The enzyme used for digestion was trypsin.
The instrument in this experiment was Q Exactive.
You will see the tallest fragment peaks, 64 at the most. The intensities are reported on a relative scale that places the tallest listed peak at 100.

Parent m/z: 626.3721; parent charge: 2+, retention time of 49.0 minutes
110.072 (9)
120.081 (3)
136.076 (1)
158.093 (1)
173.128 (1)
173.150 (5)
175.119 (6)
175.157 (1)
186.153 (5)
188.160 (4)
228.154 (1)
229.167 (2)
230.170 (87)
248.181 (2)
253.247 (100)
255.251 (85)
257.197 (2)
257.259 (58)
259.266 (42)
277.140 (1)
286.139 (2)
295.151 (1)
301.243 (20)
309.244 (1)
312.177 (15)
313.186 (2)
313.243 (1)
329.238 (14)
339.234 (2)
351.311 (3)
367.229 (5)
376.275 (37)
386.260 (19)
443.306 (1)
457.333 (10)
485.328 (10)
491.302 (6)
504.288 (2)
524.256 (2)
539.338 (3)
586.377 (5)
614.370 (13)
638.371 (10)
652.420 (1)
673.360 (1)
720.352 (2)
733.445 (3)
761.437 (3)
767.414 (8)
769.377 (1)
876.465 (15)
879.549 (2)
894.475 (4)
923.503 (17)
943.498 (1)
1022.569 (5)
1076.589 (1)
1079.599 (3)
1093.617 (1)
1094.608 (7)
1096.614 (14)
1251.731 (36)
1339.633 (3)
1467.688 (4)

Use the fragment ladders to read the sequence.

In neutral form, the 2+ precursor at m/z 626.3721 has a mass of 1250.730 Da.

Stepping through the y ions from the C-terminus, beginning from water plus a proton (19.018):
y1 376.275: +357.257 = K(+229.16)
y2 491.302: +115.027 = D
y3 638.371: +147.069 = F
y4 767.414: +129.043 = E
y(n) 923.503: +156.089 = a gap that could be R, or G + V
Whole peptide (MH+) minus the last y ion: 328.23 = V with the terminal +229.16

Series: b; read from: N-terminus; start: a proton (1.007):
b1 329.238: +328.231 = V with the terminal +229.16
b2 386.260: +57.022 = G
b3 485.328: +99.068 = V
b4 614.370: +129.042 = E
b5 761.437: +147.067 = F
b6 876.465: +115.028 = D
Last b ion to MH+ minus water: 357.26 = K(+229.16)

Result: [TMT6plex]-VGVEFDK[TMT6plex], 1250.728 Da (calculated).

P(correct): 99%
Fragment assignments: 376.275 is y1+ | 491.302 is y2+ | 638.371 is y3+ | 767.414 is y4+ | 923.503 is y6+ | 329.238 is b1+ | 386.260 is b2+ | 485.328 is b3+ | 614.370 is b4+ | 761.437 is b5+ | 876.465 is b6+ | 301.243 is a1+ | 457.333 is a3+ | 586.377 is a4+ | 733.445 is a5+ | 1251.731 is parent+ | 286.139 is int GVE | 120.081 is F immonium | 230.170 is cleaved tag